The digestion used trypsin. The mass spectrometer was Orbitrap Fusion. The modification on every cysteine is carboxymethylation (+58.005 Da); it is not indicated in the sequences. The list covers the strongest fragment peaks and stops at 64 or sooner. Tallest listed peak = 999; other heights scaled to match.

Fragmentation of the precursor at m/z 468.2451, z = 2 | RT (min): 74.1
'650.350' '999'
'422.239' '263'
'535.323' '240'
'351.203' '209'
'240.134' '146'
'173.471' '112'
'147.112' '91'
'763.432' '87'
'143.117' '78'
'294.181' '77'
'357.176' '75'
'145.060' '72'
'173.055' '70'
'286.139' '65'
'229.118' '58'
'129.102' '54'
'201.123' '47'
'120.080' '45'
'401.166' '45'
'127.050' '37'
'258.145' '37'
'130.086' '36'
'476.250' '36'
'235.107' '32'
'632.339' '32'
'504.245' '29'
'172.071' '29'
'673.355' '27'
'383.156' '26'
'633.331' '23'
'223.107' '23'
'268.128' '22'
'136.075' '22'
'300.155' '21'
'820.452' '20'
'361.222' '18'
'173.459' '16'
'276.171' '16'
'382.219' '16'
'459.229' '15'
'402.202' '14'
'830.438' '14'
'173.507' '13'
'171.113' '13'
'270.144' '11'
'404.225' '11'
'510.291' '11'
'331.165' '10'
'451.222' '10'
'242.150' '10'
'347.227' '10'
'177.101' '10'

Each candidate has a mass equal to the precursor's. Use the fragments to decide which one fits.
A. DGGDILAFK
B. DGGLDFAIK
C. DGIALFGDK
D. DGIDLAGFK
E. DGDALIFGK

Option D.

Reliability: 0.99
Peak annotations: 120.080 imm(F) | 129.102 y1-H2O | 130.086 y1-NH3 | 143.117 GI-CO internal | 145.060 a2 | 147.112 y1 | 171.113 GI internal | 173.055 b2 | 201.123 ID-CO internal | 229.118 ID internal | 242.150 LAG internal | 258.145 a3 | 268.128 b3-H2O | 276.171 y2-H2O | 286.139 b3 | 294.181 y2 | 300.155 DLA internal | 351.203 y3 | 357.176 DLAG internal | 382.219 y7++ | 383.156 b4-H2O | 401.166 b4 | 404.225 y4-H2O | 422.239 y4 | 535.323 y5 | 632.339 y6-H2O | 650.350 y6 | 763.432 y7 | 820.452 y8